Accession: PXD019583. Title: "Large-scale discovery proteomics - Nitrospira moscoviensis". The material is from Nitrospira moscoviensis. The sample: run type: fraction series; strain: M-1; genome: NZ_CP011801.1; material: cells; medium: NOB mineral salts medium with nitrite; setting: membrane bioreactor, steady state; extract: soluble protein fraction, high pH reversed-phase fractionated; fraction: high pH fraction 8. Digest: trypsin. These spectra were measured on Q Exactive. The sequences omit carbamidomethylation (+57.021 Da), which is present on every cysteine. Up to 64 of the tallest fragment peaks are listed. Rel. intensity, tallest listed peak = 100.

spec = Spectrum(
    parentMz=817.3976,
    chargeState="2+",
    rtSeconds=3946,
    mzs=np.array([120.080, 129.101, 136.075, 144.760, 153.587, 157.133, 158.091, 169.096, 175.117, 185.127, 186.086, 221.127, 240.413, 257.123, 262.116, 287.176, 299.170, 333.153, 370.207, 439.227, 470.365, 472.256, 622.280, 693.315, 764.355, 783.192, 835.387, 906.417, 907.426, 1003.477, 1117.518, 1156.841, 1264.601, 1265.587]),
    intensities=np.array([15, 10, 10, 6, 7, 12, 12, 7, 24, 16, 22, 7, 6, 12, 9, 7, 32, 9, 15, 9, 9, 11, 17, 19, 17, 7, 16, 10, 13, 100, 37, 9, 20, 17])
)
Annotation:
- y1, 175.117
- y5, 622.280
- y6, 693.315
- y7, 764.355
- y8, 835.387
- y9, 906.417
- y10, 1003.477
- y11, 1117.518
- y12, 1264.601
- b2, 185.127
- b3, 299.170
- b4, 370.207
- y1-17, 158.091
- a2, 157.133
- internal PA, 169.096
- internal AN, 186.086
- internal ANA, 257.123
- internal FN, 262.116
- internal NAF, 333.153
- internal PAAAAG, 439.227
- Imm-F, 120.080
Plausible peptides:
* LANAFNPAAAAGVMCR, confident
Modifications: only the fixed ones | Molecular formula: C69H112N22O20S2 | Precursor mass error: -3.6 ppm | Share of listed intensity explained: 78% | Cleavages seen: 11 of 15 | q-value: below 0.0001 | Precursor neutral mass: 1632.781 Da